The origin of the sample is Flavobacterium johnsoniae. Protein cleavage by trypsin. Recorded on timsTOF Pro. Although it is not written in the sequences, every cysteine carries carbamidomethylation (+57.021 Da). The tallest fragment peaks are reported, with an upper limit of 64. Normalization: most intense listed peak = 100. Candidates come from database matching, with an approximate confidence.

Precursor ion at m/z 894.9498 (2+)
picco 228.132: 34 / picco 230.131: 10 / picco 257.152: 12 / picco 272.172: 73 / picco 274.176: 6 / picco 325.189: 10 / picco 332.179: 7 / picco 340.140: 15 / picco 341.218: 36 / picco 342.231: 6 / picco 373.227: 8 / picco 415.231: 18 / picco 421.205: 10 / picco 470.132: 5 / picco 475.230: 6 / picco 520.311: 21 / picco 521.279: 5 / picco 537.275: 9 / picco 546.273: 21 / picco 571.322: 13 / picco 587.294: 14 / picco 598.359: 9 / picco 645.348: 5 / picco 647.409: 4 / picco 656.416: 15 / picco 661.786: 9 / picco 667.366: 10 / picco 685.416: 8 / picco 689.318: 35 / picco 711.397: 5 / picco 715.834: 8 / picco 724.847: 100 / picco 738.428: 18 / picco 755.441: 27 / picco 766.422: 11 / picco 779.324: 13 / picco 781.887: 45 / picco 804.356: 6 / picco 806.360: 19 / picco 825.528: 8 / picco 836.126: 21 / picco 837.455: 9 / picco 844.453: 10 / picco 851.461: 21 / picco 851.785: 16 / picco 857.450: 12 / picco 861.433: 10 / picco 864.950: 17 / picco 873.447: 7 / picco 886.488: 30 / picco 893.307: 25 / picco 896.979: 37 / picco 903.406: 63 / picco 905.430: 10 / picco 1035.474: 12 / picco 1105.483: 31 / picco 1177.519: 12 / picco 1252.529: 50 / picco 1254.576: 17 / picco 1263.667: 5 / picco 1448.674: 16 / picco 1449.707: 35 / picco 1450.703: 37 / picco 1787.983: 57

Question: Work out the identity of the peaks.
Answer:
y2 +PR	272.172
y6	689.318
y7 +D	804.356
y8 +V	903.406
y10 +AM	1105.483
y13 +PVF	1448.674
y13(2+)	724.847
b2 +LN	228.132
b3 +I	341.218
b7	755.441
b8 +M	886.488
y13-H2O(2+)	715.834
b5-NH3	520.311
b7-NH3	738.428
int. PVFA	415.231
int. PVFAM	546.273

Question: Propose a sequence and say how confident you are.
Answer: LNIPVFAMVDTNSDPR (confidence 0.99)

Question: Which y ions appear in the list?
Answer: y2, y6, y7, y8, y10 and y13.

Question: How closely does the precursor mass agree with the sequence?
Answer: Referenced to the computed m/z of 894.9511, the error is -1.4 ppm.